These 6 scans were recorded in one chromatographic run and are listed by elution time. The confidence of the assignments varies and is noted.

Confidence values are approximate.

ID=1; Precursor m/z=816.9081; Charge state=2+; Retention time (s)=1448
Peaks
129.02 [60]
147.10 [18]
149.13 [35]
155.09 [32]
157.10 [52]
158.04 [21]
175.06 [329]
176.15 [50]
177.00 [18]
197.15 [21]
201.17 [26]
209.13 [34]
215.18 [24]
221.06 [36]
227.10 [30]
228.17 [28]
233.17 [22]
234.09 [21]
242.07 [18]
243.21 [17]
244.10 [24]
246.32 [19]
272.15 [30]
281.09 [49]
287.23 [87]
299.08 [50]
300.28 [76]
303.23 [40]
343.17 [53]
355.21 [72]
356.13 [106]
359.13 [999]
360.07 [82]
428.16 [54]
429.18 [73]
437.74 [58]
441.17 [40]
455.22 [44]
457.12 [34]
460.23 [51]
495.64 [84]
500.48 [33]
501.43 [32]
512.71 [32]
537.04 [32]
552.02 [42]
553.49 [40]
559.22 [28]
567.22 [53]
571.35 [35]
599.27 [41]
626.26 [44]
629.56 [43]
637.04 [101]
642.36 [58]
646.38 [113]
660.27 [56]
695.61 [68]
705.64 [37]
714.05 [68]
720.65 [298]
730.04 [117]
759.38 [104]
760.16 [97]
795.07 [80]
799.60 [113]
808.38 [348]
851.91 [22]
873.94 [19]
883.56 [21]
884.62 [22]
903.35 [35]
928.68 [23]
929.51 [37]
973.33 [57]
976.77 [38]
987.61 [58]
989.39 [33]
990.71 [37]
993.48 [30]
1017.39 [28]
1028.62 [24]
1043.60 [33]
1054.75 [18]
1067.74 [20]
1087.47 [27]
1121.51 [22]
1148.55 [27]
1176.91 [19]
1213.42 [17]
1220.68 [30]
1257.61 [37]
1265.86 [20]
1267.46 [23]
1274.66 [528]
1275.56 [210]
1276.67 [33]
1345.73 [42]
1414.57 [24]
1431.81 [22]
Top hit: RSDPNITVYSSHTR 90%
Peak assignments: a_1 (129.02), y_1-H2O (157.10), y_1 (175.06), b_2-NH3 (227.10), b_2 (244.10), b_3 (359.13), b_3 isotope (360.07), a_4 (428.16), b_13 2+ or y_13-H2O 2+ (730.04), b_8 (883.56), b_9-H2O (1028.62), b_11 (1220.68), y_11-NH3 (1257.61), y_11 (1274.66), y_11 isotope (1275.56)

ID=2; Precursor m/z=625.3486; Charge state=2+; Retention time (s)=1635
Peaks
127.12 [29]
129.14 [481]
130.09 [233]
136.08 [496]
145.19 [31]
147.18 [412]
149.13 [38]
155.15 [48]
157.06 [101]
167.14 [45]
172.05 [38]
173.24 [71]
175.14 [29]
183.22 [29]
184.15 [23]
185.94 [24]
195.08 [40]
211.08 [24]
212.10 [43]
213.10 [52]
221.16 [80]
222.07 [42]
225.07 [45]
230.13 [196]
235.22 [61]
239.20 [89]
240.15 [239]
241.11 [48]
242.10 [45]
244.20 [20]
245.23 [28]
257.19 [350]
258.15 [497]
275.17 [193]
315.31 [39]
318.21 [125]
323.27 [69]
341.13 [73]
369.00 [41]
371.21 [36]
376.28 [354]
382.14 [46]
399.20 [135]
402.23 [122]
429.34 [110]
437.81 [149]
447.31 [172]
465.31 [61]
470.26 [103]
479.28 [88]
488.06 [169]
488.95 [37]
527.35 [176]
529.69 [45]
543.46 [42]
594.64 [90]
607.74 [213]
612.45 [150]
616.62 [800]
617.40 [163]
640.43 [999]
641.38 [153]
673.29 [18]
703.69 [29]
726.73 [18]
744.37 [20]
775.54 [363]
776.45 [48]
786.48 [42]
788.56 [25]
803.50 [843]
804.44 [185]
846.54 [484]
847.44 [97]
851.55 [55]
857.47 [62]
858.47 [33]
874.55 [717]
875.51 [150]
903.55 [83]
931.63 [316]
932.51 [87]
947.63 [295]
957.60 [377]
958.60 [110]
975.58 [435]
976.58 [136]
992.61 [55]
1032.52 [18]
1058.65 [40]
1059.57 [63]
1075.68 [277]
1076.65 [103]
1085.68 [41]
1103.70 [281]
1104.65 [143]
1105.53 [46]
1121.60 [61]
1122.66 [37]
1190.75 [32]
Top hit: LFEDAARATKK 80%; alternatively LFDEAARATKK 5%; alternatively other 15%
Peak assignments for the leading candidate: y_1-H2O (129.14), y_1 (147.18), y_2-H2O (257.19), y_2 (275.17), y_3 (376.28), y_4-H2O (429.34), b_8 2+ (437.81), y_4 (447.31), prec-H2O 2+ (616.62), b_7-NH3 (786.48), b_7 (803.50), b_7 isotope (804.44), b_8-NH3 (857.47), b_8-NH3 isotope (858.47), b_8 (874.55), b_8 isotope (875.51), b_9-H2O (957.60), b_9-H2O isotope (958.60), b_9 (975.58), b_9 isotope (976.58), a_10 (1075.68), b_10-H2O (1085.68), b_10 (1103.70), b_10 isotope (1104.65)

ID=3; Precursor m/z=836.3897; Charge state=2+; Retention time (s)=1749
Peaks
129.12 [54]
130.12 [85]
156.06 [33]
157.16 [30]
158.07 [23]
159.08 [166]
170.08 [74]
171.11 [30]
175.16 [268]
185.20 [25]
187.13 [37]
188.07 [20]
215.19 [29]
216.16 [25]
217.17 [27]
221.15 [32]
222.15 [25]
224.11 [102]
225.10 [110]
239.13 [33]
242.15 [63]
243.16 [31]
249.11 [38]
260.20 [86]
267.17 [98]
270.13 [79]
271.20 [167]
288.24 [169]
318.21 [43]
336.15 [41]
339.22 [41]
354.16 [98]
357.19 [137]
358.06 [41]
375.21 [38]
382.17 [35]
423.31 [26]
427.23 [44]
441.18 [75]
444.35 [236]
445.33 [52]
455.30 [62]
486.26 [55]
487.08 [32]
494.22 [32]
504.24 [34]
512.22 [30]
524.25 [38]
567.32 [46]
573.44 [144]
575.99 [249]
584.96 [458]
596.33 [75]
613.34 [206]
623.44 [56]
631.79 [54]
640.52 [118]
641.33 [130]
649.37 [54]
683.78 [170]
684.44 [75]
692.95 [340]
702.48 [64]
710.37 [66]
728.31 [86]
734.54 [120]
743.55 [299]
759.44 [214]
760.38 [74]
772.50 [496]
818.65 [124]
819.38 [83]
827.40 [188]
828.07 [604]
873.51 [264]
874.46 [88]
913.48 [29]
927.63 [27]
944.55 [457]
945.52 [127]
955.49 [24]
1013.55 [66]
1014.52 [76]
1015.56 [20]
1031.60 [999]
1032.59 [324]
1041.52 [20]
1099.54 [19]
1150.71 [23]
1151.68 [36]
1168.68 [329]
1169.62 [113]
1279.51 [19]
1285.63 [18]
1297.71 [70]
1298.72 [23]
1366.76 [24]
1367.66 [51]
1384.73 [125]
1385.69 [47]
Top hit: WTSEHSANGEEGVLR 99%
Peak assignments: y_1 (175.16), a_2 (260.20), y_2-NH3 or b_2-NH3 (271.20), b_2 or y_2 (288.24), b_3-H2O (357.19), b_3-H2O isotope (358.06), b_3 (375.21), y_4-NH3 (427.23), y_4 (444.35), y_4 isotope (445.33), b_4-H2O (486.26), b_4 (504.24), y_5 (573.44), y_11-H2O 2+ (575.99), y_11 2+ (584.96), a_5 (613.34), b_5-H2O (623.44), y_12-H2O 2+ (640.52), b_5 (641.33), y_12 2+ (649.37), y_13 2+ or b_13 2+ (692.95), y_6 (702.48), b_6-H2O (710.37), b_6 (728.31), y_14-H2O 2+ (734.54), y_14 2+ (743.55), y_7 (759.44), y_7 isotope (760.38), prec-H2O 2+ (827.40), y_8 (873.51), y_8 isotope (874.46), b_8 (913.48), y_9 (944.55), y_9 isotope (945.52), y_10-H2O (1013.55), y_10-NH3 (1014.52), y_10-NH3 isotope (1015.56), y_10 (1031.60), y_10 isotope (1032.59), b_10 (1099.54), y_11-H2O (1150.71), y_11-NH3 (1151.68), y_11 (1168.68), y_11 isotope (1169.62), b_12 (1285.63), y_12 (1297.71), y_12 isotope (1298.72), y_13 (1384.73), y_13 isotope (1385.69)

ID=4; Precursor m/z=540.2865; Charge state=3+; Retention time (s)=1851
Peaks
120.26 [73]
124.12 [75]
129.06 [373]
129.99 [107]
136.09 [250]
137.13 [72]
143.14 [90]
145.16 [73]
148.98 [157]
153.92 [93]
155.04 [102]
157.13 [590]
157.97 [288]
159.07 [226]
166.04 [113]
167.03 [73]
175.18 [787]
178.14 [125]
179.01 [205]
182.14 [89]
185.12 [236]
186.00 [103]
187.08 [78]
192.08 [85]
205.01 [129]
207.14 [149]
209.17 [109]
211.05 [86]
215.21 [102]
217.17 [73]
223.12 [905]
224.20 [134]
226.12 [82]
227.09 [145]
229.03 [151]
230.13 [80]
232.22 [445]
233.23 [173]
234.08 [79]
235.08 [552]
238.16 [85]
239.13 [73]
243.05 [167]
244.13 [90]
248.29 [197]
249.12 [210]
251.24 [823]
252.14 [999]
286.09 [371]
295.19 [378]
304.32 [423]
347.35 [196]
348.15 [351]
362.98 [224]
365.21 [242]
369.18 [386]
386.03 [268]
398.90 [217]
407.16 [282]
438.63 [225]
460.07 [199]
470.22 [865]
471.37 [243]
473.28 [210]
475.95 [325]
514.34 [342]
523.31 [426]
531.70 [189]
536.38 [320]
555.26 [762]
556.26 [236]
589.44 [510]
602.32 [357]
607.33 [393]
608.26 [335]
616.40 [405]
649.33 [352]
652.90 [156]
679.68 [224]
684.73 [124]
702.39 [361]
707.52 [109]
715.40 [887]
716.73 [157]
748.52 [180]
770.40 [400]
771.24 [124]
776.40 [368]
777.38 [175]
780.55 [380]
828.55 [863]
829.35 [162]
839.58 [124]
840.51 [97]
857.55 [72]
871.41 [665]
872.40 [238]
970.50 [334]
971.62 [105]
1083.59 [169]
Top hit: HLGVELVTYHTGHR 99%
Peak assignments: imm(Y) (136.09), y_1-H2O (157.13), y_1 (175.18), y_3 2+ (185.12), a_2 (223.12), b_2 (251.24), y_5 2+ (304.32), y_3 (369.18), b_4 (407.16), y_4 (470.22), y_4 isotope (471.37), b_5 (536.38), y_5 (607.33), b_6 (649.33), b_7 (748.52), y_6 (770.40), y_6 isotope (771.24), y_7 (871.41), y_7 isotope (872.40), y_8 (970.50), y_8 isotope (971.62), y_9 (1083.59)

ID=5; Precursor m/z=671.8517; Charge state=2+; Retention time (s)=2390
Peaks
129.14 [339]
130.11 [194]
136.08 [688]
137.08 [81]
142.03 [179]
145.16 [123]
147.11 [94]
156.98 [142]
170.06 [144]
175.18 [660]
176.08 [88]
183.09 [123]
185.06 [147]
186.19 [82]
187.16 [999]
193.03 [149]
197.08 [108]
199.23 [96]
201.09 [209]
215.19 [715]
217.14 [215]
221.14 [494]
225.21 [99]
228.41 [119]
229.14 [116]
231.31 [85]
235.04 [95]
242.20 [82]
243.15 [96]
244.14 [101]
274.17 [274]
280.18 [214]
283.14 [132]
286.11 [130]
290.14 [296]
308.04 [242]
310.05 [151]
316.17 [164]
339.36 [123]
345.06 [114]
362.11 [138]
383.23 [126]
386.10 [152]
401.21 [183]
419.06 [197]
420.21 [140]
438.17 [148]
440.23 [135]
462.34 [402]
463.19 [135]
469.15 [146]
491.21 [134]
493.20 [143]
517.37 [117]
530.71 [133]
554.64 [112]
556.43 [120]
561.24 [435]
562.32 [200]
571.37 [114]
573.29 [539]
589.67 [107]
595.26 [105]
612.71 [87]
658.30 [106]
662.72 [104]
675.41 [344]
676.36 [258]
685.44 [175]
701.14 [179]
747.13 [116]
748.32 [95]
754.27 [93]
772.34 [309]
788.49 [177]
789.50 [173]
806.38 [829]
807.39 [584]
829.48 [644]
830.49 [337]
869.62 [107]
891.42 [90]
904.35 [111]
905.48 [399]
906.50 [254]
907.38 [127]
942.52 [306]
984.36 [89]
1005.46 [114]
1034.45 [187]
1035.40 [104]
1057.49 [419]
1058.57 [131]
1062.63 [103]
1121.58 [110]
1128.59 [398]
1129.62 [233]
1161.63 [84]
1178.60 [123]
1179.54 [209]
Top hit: TLADLGAQPTAER 99%
Peak assignments: y_1 (175.18), a_2 (187.16), b_2-H2O (197.08), b_2 (215.19), b_3 (286.11), b_4-H2O (383.23), b_4 (401.21), b_6 (571.37), y_5 (573.29), y_7 (772.34), y_8 (829.48), y_8 isotope (830.49), y_9 (942.52), y_10 (1057.49), y_10 isotope (1058.57), y_11 (1128.59), y_11 isotope (1129.62)

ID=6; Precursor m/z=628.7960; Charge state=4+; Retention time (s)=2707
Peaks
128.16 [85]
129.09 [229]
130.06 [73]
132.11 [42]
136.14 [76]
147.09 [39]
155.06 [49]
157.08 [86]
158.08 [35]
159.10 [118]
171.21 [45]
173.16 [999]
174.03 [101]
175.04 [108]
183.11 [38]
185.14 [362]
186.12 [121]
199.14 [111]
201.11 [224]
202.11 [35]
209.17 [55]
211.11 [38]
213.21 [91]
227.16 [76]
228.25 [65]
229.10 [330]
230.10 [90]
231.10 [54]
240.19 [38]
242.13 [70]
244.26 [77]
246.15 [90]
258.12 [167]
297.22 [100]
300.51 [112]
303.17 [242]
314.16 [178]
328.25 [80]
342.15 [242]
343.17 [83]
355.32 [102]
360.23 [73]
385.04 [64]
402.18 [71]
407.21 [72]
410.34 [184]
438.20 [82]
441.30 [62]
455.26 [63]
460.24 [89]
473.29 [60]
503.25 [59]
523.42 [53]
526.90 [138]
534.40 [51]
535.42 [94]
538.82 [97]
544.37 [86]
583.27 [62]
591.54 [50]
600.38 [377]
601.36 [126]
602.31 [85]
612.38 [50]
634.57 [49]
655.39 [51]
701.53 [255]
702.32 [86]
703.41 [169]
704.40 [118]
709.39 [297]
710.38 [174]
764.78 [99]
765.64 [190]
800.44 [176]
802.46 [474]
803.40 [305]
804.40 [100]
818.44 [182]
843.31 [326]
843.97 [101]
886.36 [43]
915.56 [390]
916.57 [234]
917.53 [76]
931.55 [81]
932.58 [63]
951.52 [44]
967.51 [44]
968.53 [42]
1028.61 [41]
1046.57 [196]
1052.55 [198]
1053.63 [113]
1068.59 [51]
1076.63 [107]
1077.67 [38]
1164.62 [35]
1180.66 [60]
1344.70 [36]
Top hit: IQC(+57.02)LGEPESDDTVHIVEDDGRK 99%
Peak assignments: y_1-H2O (129.09), y_1 (147.09), b_2 (242.13), y_2 (303.17), b_3 (402.18), a_5 (544.37), y_7-H2O or y_21 3+ (800.44), y_7 (818.44), y_8 (931.55), y_9 (1068.59)

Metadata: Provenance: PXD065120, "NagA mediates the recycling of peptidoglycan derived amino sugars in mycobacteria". Sampled organism(s): Mycolicibacterium smegmatis. Sample details: material: whole cells; medium: Middlebrook 7H9; time: mid-exponential phase (OD600 0.8); genotype: wild type. Protein digestion was performed with trypsin. MS/MS acquired on Orbitrap Fusion. The fragment scans are low resolution (about ±0.5 m/z).